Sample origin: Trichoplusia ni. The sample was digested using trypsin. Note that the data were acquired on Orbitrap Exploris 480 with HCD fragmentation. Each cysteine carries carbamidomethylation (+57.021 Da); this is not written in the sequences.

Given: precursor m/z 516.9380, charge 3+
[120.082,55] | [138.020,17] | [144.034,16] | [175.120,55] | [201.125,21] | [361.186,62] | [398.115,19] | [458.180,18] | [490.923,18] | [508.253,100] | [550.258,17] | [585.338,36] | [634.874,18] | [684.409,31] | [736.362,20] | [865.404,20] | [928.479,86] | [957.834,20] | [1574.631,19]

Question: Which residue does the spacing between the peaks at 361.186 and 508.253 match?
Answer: For a gap of 147.067, the match is phenylalanine (F), with residue mass 147.068.

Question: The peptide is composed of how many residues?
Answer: The peptide has 13 residues.

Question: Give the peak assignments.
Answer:
175.12 y1+
361.19 y3+
508.25 y4+
736.36 y6+
865.40 y7+
585.34 b5+
684.41 b6+
928.48 b8+
120.08 immonium F

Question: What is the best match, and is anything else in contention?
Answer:
#1 VDRTLVEDLFADR (confidence 99%)